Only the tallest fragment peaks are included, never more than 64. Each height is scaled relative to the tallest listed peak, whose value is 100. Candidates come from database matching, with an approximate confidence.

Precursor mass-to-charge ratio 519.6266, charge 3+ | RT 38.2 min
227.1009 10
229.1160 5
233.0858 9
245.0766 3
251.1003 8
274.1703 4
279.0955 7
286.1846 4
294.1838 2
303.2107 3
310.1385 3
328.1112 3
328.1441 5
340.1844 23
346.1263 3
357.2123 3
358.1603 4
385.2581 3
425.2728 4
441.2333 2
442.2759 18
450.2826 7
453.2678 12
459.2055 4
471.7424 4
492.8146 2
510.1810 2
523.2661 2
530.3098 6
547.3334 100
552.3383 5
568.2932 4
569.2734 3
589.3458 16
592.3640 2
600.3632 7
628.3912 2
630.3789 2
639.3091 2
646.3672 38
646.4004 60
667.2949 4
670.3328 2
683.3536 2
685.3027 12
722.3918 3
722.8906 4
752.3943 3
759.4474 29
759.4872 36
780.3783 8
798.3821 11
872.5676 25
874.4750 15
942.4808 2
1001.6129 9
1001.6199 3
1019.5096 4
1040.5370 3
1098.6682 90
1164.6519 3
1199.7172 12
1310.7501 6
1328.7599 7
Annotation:
  303.2107 y2 +KR
  450.2826 y3 +F
  547.3334 y4 +P
  274.1703 y4^2
  646.4004 y5 +V
  759.4872 y6 +I
  872.5676 y7 +L
  1001.6129 y8 +E
  1098.6682 y9 +P
  1199.7172 y10 +T
  600.3632 y10^2
  1328.7599 y11 +E
  722.3918 y12^2 +D
  229.1160 b2 +LD
  358.1603 b3 +E
  459.2055 b4 +T
  685.3027 b6 +PE
  798.3821 b7 +L
  286.1846 y2-17
  530.3098 y4-17
  1310.7501 y11-18
  667.2949 b6-18
  780.3783 b7-18
  227.1009 internal PE
  245.0766 internal DE
  328.1112 internal DET-18
  340.1844 internal PEL
  346.1263 internal DET
  441.2333 internal TPEL
  453.2678 internal PELI
  552.3383 internal PELIV
  722.8906 y12^2 M+1
Suggested sequence: LDETPELIVPFKR
P(correct): 0.99
Modified residues: none
Monoisotopic mass: 1555.8610 Da
Precursor error: -1.9 ppm
Intensity explained: 70%
From protein: RNA pyrophosphohydrolase (rppH, B8H5H3)
Location: 133-145
Neutral mass: 1555.858 Da
Likely co-fragmented peptide: YDLGFGPIR/2 at m/z 519.27, with b2 279.0955, y3 385.2581, y4 442.2759, y5 589.3458, y6 646.3672, y7 759.4474, y8 874.4750

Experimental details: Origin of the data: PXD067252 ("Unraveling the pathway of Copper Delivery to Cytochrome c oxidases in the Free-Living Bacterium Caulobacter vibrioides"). The sample was sourced from Caulobacter vibrioides NA1000. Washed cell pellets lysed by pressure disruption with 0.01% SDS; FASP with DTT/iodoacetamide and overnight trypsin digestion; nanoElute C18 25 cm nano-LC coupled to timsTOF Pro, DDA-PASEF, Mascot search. The protease used was trypsin. Measured on timsTOF Pro.